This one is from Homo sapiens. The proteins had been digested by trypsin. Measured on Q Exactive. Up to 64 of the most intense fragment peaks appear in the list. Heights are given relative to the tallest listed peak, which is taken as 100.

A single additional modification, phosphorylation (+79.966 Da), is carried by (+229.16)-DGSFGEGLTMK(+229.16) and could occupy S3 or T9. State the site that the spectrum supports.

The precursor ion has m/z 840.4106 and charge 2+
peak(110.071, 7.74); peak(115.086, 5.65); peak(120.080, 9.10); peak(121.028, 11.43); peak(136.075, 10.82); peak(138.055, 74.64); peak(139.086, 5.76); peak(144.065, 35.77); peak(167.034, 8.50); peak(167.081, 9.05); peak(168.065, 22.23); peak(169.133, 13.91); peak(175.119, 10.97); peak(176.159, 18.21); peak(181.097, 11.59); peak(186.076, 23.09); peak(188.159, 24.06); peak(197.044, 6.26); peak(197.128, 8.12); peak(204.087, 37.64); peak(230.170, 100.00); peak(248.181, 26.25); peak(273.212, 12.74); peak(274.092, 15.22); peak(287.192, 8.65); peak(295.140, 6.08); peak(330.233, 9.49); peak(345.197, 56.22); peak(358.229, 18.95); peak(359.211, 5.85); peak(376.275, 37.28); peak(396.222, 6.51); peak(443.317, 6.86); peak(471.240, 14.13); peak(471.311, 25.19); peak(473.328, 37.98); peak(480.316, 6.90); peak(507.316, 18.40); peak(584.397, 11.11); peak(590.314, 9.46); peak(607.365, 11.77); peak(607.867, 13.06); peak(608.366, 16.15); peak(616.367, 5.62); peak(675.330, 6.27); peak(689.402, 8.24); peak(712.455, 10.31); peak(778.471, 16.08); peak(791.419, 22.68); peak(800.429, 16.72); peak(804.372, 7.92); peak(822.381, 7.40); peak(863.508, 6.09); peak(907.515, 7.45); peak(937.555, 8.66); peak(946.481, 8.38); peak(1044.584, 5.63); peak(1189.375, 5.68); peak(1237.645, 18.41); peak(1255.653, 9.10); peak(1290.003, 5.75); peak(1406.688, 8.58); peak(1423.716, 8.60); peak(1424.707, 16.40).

The modification resides on S3; written in full, (+229.16)-DGS(+79.97)FGEGLTMK(+229.16). Compatible with y3 at 608.366, y5 at 778.471 and y6 at 907.515: S3. Not compatible: T9.

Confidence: 99%
Identified fragments: imm. F at 120.08, tag ion at 230.17, b1 at 345.20, y1 at 376.28, b3-H3PO4 at 471.24, y2 at 507.32, y3 at 608.37, b5-H3PO4 at 675.33, y5 at 778.47, parent-H3PO4²⁺ at 791.42, b6-H3PO4 at 804.37, y6 at 907.52, y10-H3PO4 at 1237.65